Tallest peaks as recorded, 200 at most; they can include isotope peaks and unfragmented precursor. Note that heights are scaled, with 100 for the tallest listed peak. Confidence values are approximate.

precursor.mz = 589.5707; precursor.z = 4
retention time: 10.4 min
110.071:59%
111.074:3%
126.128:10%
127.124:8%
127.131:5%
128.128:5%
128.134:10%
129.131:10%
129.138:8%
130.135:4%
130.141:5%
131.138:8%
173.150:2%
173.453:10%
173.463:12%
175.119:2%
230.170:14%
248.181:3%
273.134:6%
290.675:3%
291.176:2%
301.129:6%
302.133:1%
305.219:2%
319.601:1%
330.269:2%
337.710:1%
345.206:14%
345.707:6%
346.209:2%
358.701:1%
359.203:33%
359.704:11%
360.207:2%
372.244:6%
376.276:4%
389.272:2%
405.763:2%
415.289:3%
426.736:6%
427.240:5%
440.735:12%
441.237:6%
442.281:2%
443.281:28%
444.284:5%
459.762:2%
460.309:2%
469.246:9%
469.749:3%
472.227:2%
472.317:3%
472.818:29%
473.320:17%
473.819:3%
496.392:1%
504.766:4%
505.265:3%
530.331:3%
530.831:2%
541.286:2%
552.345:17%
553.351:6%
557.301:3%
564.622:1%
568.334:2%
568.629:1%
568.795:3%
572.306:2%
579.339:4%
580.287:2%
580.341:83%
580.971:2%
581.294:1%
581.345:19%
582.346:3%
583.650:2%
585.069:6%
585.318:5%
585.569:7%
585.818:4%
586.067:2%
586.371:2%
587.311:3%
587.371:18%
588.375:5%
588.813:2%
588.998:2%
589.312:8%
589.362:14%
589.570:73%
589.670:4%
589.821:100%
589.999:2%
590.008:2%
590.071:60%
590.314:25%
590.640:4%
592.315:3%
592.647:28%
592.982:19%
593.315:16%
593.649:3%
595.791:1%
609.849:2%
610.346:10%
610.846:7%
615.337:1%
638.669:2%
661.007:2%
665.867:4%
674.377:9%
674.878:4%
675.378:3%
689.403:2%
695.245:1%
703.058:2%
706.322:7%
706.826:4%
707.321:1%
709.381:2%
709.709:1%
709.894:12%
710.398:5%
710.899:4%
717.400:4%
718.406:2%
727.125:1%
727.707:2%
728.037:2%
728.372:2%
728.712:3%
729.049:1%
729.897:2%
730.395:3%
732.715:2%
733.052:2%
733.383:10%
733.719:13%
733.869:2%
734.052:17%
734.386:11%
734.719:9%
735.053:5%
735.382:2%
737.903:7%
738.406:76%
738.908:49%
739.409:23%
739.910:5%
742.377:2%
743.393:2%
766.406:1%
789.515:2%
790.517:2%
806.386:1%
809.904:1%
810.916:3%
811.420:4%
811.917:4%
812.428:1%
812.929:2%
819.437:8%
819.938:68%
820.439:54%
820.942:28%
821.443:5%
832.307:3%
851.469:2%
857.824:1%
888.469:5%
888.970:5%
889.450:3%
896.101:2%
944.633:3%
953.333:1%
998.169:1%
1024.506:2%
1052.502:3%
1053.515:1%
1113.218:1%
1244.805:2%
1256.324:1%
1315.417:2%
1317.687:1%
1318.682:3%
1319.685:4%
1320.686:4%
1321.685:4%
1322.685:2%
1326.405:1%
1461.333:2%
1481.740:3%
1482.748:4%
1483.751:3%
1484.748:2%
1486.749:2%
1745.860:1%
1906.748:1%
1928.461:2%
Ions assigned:
y1	376.276
y3	587.371
y4	944.633
y4 2+	472.818
y5 2+	530.331
y6 2+	610.346
y7 2+	674.377
y8 2+	709.894
y9 2+	738.406
y10 2+	819.938
y11 2+	888.469
y11 3+	592.647
b2	372.244
b3	443.281
b4	580.341
b4 2+	290.675
b5	717.400
b5 2+	359.203
b6 2+	440.735
b7 2+	469.246
b8 2+	504.766
b9 2+	568.795
b11 2+	706.322
y7-NH3 2+	665.867
y9-NH3 2+	729.897
y10-NH3 2+	811.420
a3	415.289
a4	552.345
a5	689.403
precursor-H2O 4+	585.069
precursor-NH3 4+	585.318
precursor 4+	589.570
internal HY-CO	273.134
internal HY	301.129
immonium H	110.071
whole tag	230.170
reporter ion	126.128
reporter ion	127.124
reporter ion	127.131
reporter ion	128.128
reporter ion	128.134
reporter ion	129.131
reporter ion	129.138
reporter ion	130.135
reporter ion	130.141
reporter ion	131.138
immonium H isotope	111.074
b4 2+ isotope	291.176
internal HY isotope	302.133
b5 2+ isotope	359.704
b5 2+ 2nd isotope	360.207
b6 2+ isotope	441.237
b3 isotope	444.284
b7 2+ isotope	469.749
y4 2+ isotope	473.320
y4 2+ 2nd isotope	473.819
b8 2+ isotope	505.265
y5 2+ isotope	530.831
a4 isotope	553.351
b4 isotope	581.345
b4 2nd isotope	582.346
precursor-NH3 4+ isotope	585.569
precursor-NH3 4+ 2nd isotope	585.818
precursor-NH3 4+ 3rd isotope	586.067
y3 isotope	588.375
precursor 4+ isotope	589.821
precursor 4+ 2nd isotope	590.071
y11 3+ isotope	592.982
y11 3+ 2nd isotope	593.315
y11 3+ 3rd isotope	593.649
y6 2+ isotope	610.846
y7 2+ isotope	674.878
y7 2+ 2nd isotope	675.378
b11 2+ isotope	706.826
b11 2+ 2nd isotope	707.321
y8 2+ isotope	710.398
y8 2+ 2nd isotope	710.899
b5 isotope	718.406
y9-NH3 2+ isotope	730.395
y9 2+ isotope	738.908
y9 2+ 2nd isotope	739.409
y9 2+ 3rd isotope	739.910
y10-NH3 2+ isotope	811.917
y10 2+ isotope	820.439
y10 2+ 2nd isotope	820.942
y10 2+ 3rd isotope	821.443
y11 2+ isotope	888.970
ID: [TMT6plex]-AAAHHYGAQC[Carbamidomethyl]DK[TMT6plex]PNK[TMT6plex] (prob. 99%)
Formula: C94[13C]12H166N27[15N]3O28S
Monoisotopic mass: 2354.2522 Da
Matched intensity: 77%
Bonds covered: 12 of 14
Protein's organism: Homo sapiens
Observed mass: 2354.254 Da
Order not shown by the fragments: A1-A2, P13-N14

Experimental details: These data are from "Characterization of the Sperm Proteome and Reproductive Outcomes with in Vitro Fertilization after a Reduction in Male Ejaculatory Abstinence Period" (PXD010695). Sample origin: Homo sapiens. Sample conditions: material: sperm from semen; clinical group: normal. enzyme=trypsin. The instrument in this experiment was Orbitrap Fusion; ions were fragmented by HCD.